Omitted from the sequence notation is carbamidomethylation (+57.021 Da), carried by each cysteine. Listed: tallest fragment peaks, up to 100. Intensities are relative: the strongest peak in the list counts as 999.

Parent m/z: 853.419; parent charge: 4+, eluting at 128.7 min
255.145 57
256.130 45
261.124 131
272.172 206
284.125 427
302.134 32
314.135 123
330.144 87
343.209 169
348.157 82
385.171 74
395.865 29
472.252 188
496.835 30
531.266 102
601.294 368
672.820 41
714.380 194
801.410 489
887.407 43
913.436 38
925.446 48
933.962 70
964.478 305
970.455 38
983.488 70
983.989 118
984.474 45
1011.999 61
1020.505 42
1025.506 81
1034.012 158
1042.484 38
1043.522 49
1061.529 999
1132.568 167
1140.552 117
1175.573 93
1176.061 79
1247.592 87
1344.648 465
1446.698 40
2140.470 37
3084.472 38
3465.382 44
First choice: LGVDDRQEEYRGLSFTVTPDAPYSLEEAPR
Certainty: near certain
Calculated monoisotopic mass: 3409.6426 Da | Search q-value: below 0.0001 | Measured neutral mass: 3409.647 Da
Peak labels:
- y2-NH3, 255.145
- internal-PY, 261.124
- y2, 272.172
- internal-PDA, 284.125
- internal-TPD, 314.135
- internal-PYS-H2O, 330.144
- y3, 343.209
- internal-PYS, 348.157
- internal-TPDA, 385.171
- y4, 472.252
- y9++, 531.266
- y5, 601.294
- y12++, 672.820
- y6, 714.380
- y7, 801.410
- b8, 913.436
- b16-NH3++, 925.446
- b16++, 933.962
- y8, 964.478
- b17++, 983.488
- b17++ isotope, 983.989
- y19++, 1025.506
- b18++, 1034.012
- b9, 1042.484
- y9-H2O, 1043.522
- y9, 1061.529
- y10, 1132.568
- b21++, 1175.573
- y11, 1247.592
- y12, 1344.648

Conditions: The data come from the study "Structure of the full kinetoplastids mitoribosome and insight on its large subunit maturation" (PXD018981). Organisms in this study: Leishmania tarentolae and Trypanosoma cruzi cruzi. Proteins were digested with trypsin. Setup: Q Exactive, HCD.